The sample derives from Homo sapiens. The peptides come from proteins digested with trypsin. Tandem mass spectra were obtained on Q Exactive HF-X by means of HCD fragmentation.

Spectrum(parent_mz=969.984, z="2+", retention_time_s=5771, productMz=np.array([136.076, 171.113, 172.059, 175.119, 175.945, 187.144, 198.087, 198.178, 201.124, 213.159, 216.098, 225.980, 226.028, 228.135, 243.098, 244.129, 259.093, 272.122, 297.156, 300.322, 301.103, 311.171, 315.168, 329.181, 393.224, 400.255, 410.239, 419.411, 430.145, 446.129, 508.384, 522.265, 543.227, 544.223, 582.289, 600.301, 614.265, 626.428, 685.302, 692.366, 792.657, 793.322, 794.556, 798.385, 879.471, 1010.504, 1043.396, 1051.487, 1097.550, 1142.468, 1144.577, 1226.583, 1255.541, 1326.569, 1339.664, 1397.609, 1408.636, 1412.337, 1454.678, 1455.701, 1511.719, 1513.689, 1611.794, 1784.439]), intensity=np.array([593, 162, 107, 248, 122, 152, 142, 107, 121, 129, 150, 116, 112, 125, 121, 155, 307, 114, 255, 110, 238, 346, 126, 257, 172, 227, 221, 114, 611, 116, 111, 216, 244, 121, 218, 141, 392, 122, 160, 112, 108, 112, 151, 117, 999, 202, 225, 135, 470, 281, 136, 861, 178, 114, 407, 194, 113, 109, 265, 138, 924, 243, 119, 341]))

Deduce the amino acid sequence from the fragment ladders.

The 2+ precursor ion, m/z 969.984, has neutral mass 1937.953 Da.

y series, read from the C-terminus, starting from water plus a proton (19.018):
y1 175.119: +156.101 = R
y3 393.224: +218.105 = perhaps A + F (order unknown)
y4 522.265: +129.041 = E
y(n) 879.471: +357.206 = a gap, left open
y(n) 1010.504: +131.033 = M
y(n) 1097.550: +87.046 = S
y(n) 1226.583: +129.033 = E
y(n) 1339.664: +113.081 = L/I
y(n) 1454.678: +115.014 = D
y(n) 1511.719: +57.041 = G
What is left from the last y ion to MH+: 427.24 = a gap, left open

Take a proton (1.007) as the start and read the b series from the N-terminus:
b2 171.113: +170.106 = perhaps A + V, or G + L/I (order unknown)
b3 228.135: +57.022 = G
b4 329.181: +101.046 = T
b(n) 600.301: +271.120 = perhaps D + R (order unknown)

Joining the ladders at b 329.181 and y 1511.719: 99.07 = V

Partial sequence: [170.106]GTVGDLESM[357.206]E[218.105]R. Read L as L or I.

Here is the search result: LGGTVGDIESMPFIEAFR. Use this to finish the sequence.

Gap 170.106 -> LG (170.106)
Gap 357.206 -> PFI (357.205)
Gap 218.105 -> AF (218.106)
Peptide mass: 1937.956 Da (calculated).

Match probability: 0.99
Assigned peaks: 175.119: y1; 393.224: y3; 522.265: y4; 879.471: y7; 1010.504: y8; 1097.550: y9; 1226.583: y10; 1339.664: y11; 1454.678: y12; 1511.719: y13; 171.113: b2; 228.135: b3; 329.181: b4; 600.301: b7; 311.171: b4-H2O; 410.239: b5-H2O; 582.289: b7-H2O; 198.087: internal-GGT-H2O; 201.124: internal-TV; 216.098: internal-GGT; 272.122: internal-VGD; 315.168: internal-GGTV